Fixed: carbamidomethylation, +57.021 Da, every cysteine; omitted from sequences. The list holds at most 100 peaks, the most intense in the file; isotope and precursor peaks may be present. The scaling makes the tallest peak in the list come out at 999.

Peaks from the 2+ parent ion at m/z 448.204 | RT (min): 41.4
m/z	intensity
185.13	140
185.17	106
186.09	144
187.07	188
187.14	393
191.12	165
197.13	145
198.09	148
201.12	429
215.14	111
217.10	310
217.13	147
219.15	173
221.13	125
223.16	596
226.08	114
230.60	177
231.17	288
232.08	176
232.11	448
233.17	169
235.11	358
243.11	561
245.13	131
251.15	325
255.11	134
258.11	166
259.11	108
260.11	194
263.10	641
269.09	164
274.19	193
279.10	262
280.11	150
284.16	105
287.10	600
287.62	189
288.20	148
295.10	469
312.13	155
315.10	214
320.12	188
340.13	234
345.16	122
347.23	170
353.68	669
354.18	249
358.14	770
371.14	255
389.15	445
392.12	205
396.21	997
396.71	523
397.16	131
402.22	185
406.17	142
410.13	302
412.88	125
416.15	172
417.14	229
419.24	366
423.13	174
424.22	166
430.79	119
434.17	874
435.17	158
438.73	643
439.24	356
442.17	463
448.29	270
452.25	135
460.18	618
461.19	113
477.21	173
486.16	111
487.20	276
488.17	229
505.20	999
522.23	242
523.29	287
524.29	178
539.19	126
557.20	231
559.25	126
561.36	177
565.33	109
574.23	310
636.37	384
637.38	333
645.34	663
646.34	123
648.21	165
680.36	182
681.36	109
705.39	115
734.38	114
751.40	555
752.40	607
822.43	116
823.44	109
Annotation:
231.17 → y2 +VL
263.10 → b2 +FD
320.12 → b3 +G
434.17 → b4 +N
505.20 → b5 +A
559.25 → y5-NH3
417.14 → b4-NH3
487.20 → b5-H2O
648.21 → b6-NH3
235.11 → a2
406.17 → a4
477.21 → a5
435.17 → b4 isotope
Sequences that fit:
- FDGNACVL 45%
- FDGNACVI 45%
The I/L forms fit the peaks equally well.

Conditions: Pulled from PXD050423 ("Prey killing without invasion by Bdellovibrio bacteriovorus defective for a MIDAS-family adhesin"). Recorded for this sample: organism: Escherichia coli prey with Bdellovibrio bacteriovorus predator; strain: B. bacteriovorus HD100 Δbd0875 on E. coli S17-1; material: empty bdelloplasts enriched by Percoll gradient; genotype: predator deletion of bd0875 (MIDAS adhesin). Digestion was done with trypsin. Mass spectrometer Q Exactive, fragmentation HCD.